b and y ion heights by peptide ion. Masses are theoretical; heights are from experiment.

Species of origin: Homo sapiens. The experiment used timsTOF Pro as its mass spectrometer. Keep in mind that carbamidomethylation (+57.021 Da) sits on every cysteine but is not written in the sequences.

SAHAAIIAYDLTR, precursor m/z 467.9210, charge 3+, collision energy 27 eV
(296.1353;759) = b(3) | (367.1725;482) = b(4) | (389.2507;496) = y(3) | (438.2096;865) = b(5) | (504.2776;1000) = y(4) | (551.2936;815) = b(6) |
(664.3777;305) = b(7) | (667.3409;376) = y(5) | (735.4148;539) = b(8) | (738.3781;489) = y(6) | (851.4622;610) = y(7)

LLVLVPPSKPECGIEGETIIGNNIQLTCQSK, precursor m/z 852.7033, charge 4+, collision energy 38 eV
(227.1754;517) = b(2) | (326.2438;609) = b(3) | (439.3279;781) = b(4) | (522.2341;781) = y(4) | (538.3963;1000) = b(5) | (603.3008;305) = y(10)²⁺ |
(623.2817;523) = y(5) | (631.8115;377) = y(11)²⁺ | (688.3536;861) = y(12)²⁺ | (736.3658;801) = y(6) | (859.9407;868) = y(15)²⁺ | (864.4244;377) = y(7) |
(977.5084;569) = y(8) | (1091.5514;735) = y(9) | (1205.5942;338) = y(10) | (1262.6157;126) = y(11)

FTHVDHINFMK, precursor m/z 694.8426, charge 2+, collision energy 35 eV
(278.1533;854) = y(2) | (539.2646;611) = y(4) | (600.2776;503) = b(5) | (737.3365;573) = b(6) | (789.4076;427) = y(6) | (964.4636;198) = b(8) |
(1003.5030;1000) = y(8) | (1111.5320;446) = b(9) | (1140.5619;350) = y(9)

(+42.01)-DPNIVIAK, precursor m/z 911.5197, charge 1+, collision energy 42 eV
(331.2340;564) = y(3) | (430.3024;521) = y(4) | (482.2245;1000) = b(4) | (581.2930;190) = b(5) | (694.3770;577) = b(6) | (765.4141;399) = b(7)

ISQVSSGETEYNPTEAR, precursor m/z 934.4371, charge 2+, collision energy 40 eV
(476.2463;852) = y(4) | (573.2991;852) = y(5) | (687.3420;1000) = y(6) | (850.4053;556) = y(7) | (1080.4956;611) = y(9) | (1266.5597;83) = y(11) |
(1539.6921;639) = y(14)

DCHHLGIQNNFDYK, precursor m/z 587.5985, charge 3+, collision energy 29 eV
(310.1761;718) = y(2) | (413.1238;1000) = b(3) | (425.2031;48) = y(3) | (481.2191;651) = b(8)²⁺ | (538.2405;517) = b(9)²⁺ | (550.1827;603) = b(4) |
(572.2715;340) = y(4) | (595.2620;531) = b(10)²⁺ | (663.2668;670) = b(5) | (674.8359;416) = y(11)²⁺ | (686.3144;479) = y(5) | (720.2882;564) = b(6) |
(743.3653;531) = y(12)²⁺ | (800.3574;282) = y(6) | (807.8414;732) = b(13)²⁺ | (833.3723;521) = b(7) | (928.4159;249) = y(7) | (961.4308;340) = b(8) |
(1075.4738;407) = b(9) | (1098.5215;254) = y(9) | (1211.6055;258) = y(10)

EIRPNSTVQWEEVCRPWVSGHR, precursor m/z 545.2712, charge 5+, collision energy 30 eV
(371.1932;222) = y(6)²⁺ | (399.2350;313) = b(3) | (456.2314;527) = y(4) | (555.2997;395) = y(5) | (577.7855;1000) = y(9)²⁺ | (610.3307;379) = b(5) |
(627.3196;547) = y(10)²⁺ | (691.8409;609) = y(11)²⁺ | (697.3628;58) = b(6) | (735.3546;407) = b(12)²⁺ | (756.3622;514) = y(12)²⁺ | (784.8888;506) = b(13)²⁺ |
(798.4105;300) = b(7) | (838.4318;161) = y(7) | (897.4789;210) = b(8) | (962.9654;379) = y(15)²⁺ | (1013.4893;95) = y(16)²⁺ | (1025.5375;346) = b(9)

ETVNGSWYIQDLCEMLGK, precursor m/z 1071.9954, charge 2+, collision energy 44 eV
(204.1343;942) = y(2) | (577.3014;633) = y(5) | (737.3320;83) = y(6) | (850.4161;192) = y(7) | (937.4050;375) = b(8) | (965.4431;650) = y(8) |
(1093.5016;717) = y(9) | (1206.5857;1000) = y(10) | (1369.6490;667) = y(11)

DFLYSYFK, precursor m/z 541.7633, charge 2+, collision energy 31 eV
(263.1026;349) = b(2) | (294.1812;663) = y(2) | (376.1867;117) = b(3) | (457.2445;223) = y(3) | (544.2766;483) = y(4) | (707.3399;1000) = y(5) |
(820.4240;688) = y(6) | (967.4924;60) = y(7)

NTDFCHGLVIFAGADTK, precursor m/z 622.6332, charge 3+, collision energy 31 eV
(491.2460;319) = y(5) | (709.3516;577) = y(7) | (822.4356;1000) = y(8) | (832.3043;546) = b(7) | (921.5040;319) = y(9)

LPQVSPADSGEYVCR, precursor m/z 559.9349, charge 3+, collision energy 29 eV
(299.1443;840) = y(4)²⁺ | (335.1496;403) = y(2) | (339.2027;470) = b(3) | (434.2180;552) = y(3) | (438.2711;845) = b(4) | (525.3031;751) = b(5) |
(597.2814;1000) = y(4) | (622.3559;398) = b(6) | (693.3930;442) = b(7) | (726.3239;425) = y(5) | (783.3454;326) = y(6) | (808.4199;238) = b(8) |
(870.3774;425) = y(7) | (895.4520;232) = b(9) | (985.4044;370) = y(8) | (1056.4415;287) = y(9) | (1081.5160;144) = b(11)

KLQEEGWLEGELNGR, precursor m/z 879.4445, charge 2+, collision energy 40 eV
(346.1833;453) = y(3) | (370.2449;298) = b(3) | (459.2674;696) = y(4) | (628.3301;484) = b(5) | (645.3315;236) = y(6) | (685.3515;453) = b(6) |
(774.3741;323) = y(7) | (871.4308;1000) = b(7) | (887.4581;441) = y(8) | (984.5149;211) = b(8) | (1073.5375;211) = y(9) | (1113.5575;727) = b(9) |
(1130.5588;516) = y(10) | (1259.6014;366) = y(11) | (1629.7867;273) = y(14)

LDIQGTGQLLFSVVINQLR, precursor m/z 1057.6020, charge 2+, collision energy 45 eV
(288.2030;427) = y(2) | (342.2024;655) = b(3) | (470.2609;586) = b(4) | (527.2824;503) = b(5) | (530.3045;435) = y(4) | (628.3301;317) = b(6) |
(643.3886;642) = y(5) | (742.4570;545) = y(6) | (813.4101;400) = b(8) | (841.5254;1000) = y(7) | (926.4942;738) = b(9) | (928.5574;221) = y(8) |
(1039.5782;524) = b(10) | (1075.6259;372) = y(9) | (1186.6466;497) = b(11) | (1188.7100;276) = y(10) | (1429.8525;297) = y(12) | (1644.9431;172) = y(15)